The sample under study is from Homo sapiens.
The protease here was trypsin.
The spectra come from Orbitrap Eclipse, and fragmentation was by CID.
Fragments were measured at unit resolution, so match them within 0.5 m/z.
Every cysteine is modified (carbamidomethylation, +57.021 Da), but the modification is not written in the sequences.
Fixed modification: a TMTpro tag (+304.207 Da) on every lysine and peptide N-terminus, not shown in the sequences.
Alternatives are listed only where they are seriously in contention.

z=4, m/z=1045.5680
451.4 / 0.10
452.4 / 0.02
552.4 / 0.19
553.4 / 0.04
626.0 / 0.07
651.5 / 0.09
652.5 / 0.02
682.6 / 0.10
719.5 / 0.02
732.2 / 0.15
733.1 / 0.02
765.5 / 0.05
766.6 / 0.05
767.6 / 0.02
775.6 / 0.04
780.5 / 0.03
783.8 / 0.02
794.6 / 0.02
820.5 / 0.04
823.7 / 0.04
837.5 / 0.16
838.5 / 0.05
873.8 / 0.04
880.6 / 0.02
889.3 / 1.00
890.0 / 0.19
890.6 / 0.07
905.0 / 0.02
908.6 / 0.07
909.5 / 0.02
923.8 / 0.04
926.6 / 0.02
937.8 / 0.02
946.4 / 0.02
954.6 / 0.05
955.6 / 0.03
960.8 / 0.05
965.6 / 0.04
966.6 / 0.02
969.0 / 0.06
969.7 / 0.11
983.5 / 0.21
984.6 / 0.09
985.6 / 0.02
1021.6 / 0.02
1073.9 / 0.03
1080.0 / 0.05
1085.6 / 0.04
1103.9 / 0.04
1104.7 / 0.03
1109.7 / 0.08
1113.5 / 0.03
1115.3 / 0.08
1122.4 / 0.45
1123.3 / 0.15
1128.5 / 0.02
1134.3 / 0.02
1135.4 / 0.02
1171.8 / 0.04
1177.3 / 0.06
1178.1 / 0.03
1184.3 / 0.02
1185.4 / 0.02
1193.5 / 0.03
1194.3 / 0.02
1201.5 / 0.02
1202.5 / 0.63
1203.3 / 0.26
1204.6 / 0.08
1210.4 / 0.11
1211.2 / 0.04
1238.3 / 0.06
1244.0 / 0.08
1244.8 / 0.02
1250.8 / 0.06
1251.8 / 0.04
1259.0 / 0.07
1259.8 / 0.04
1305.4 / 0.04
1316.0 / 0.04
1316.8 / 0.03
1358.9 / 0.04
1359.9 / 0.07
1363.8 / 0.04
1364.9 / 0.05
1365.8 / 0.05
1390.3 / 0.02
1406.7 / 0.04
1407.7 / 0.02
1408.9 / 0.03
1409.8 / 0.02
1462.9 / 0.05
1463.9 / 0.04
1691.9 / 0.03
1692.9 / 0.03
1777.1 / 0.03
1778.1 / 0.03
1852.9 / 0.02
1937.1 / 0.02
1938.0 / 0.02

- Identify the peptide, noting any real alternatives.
  1. TELATYPGIIVSNICPGPVQSNIVENSLAGEVTK - 99%

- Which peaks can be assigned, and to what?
  451.4: y1 +K, 552.4: y2 +T, 651.5: y3 +V, 780.5: y4 +E, 837.5: y5 +G, 908.6: y6 +A, 1021.6: y7 +L, 1073.9: y18++, 1122.4: y19++ +P, 1202.5: y20++ +C, 1408.9: y24++, 719.5: b4, 983.5: b6 +TY, 1250.8: b9 +PGI, 1363.8: b10 +I, 682.6: b10++, 1462.9: b11 +V, 732.2: b11++, 1777.1: b14 +SNI, 889.3: b14++, 1937.1: b15 +C, 890.6: y6-H2O, 965.6: b6-H2O, 1085.6: b18-H2O++, 1109.7: a8, 452.4: y1 isotope, 553.4: y2 isotope, 652.5: y3 isotope, 838.5: y5 isotope, 909.5: y6 isotope, 966.6: b6-H2O isotope, 984.6: b6 isotope, 1463.9: b11 isotope, 1778.1: b14 isotope, 1938.0: b15 isotope

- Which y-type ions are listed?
  y1, y2, y3, y4, y5, y6, y7, y18, y19, y20 and y24.

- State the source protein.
  Dehydrogenase/reductase SDR family member 7 (DHRS7, Q9Y394), residues 219 to 252.